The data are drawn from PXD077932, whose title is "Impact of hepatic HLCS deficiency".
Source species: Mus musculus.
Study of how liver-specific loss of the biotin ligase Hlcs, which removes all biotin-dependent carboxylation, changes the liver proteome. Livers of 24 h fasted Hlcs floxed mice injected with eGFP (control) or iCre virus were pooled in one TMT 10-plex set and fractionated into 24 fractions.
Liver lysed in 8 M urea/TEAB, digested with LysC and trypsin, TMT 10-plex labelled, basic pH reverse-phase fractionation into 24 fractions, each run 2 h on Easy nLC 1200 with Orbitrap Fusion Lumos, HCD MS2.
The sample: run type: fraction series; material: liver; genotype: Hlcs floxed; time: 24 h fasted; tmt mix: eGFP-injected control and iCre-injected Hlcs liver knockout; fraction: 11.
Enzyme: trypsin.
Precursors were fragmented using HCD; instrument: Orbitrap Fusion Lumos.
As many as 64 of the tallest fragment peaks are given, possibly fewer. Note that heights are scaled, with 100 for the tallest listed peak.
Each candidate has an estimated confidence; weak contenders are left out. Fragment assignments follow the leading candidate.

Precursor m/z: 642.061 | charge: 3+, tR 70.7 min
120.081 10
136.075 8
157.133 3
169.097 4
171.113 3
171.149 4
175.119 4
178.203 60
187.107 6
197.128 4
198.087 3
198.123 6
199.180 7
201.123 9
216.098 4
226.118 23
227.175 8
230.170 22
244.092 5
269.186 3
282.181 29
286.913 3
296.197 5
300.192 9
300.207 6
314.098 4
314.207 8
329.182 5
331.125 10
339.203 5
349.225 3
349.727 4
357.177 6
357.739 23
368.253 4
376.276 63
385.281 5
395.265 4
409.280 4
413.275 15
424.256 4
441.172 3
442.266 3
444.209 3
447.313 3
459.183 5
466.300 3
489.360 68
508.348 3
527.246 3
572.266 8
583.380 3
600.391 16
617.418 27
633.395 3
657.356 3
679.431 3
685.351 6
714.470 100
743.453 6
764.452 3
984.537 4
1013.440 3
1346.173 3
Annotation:
mz,ion
376.276,y(1)+
489.360,y(2)+
617.418,y(3)+
714.470,y(4)+
357.739,y(4)++
187.107,b(2)+
300.192,b(3)+
413.275,b(4)+
583.380,b(6)+
984.537,b(10)+
600.391,y(3)-NH3+
349.225,y(4)-NH3++
169.097,b(2)-H2O+
282.181,b(3)-H2O+
395.265,b(4)-H2O+
508.348,b(5)-H2O+
385.281,a(4)+
171.113,internal IG
198.087,internal SQ-H2O
198.123,internal PQ-CO
199.180,internal IL-CO
201.123,internal SI
216.098,internal SQ
226.118,internal PQ
227.175,internal IL
244.092,internal QD
296.197,internal SIL-H2O
314.207,internal SIL
329.182,internal IGAS
331.125,internal SQD
339.203,internal IPQ
357.177,internal QDL
444.209,internal SQDL
230.170,cleaved tag
Peptide call: VSILIGASQDLIPQLK[TMT6plex] (almost certain)
Mods: a TMT 6/10/11-plex tag on K16
Chemical formula: C85[13C]4H155N20[15N]O25
Intensity explained: 74%
Bonds covered: 9 of 15
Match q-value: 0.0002
Taxon: Mus musculus
Neutral mass: 1923.161 Da
Residues whose order the peaks leave open: V1-S2, I5-G6, A7-D10